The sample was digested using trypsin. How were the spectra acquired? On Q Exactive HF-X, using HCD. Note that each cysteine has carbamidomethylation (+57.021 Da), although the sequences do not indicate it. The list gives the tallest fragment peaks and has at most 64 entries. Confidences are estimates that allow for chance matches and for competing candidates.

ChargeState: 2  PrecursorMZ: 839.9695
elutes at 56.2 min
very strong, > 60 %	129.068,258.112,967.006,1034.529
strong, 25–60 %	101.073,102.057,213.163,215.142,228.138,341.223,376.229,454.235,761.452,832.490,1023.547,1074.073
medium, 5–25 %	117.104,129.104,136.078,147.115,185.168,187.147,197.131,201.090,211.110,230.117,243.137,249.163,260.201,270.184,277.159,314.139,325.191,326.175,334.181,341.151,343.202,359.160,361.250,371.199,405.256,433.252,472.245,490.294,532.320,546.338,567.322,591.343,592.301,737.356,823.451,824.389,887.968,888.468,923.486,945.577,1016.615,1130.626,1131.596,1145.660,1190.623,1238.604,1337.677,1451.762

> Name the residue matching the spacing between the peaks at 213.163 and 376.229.
Difference 163.066, in line with tyrosine (Y) (residue mass 163.063).

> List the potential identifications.
LVYIGVPLSPTDYNK (confidence 99%)

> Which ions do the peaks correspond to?
y1-H2O	129.104
imm Y	136.078
y1	147.115
a2	185.168
b2	213.163
b3	376.229
b5	546.338
y6	737.356
y7	824.389
y9	1034.529
y11	1190.623
Apparently also in the isolation window: GAEITISAEGADEKEAIAGLTETLK (3+), giving b2 129.068, b3 258.112, y2 260.201, y3 361.250, b4 371.199, b5 472.245, y4 490.294, y5 591.343, y7 761.452, y8 832.490, y9 945.577, y10 1016.615, y11 1145.660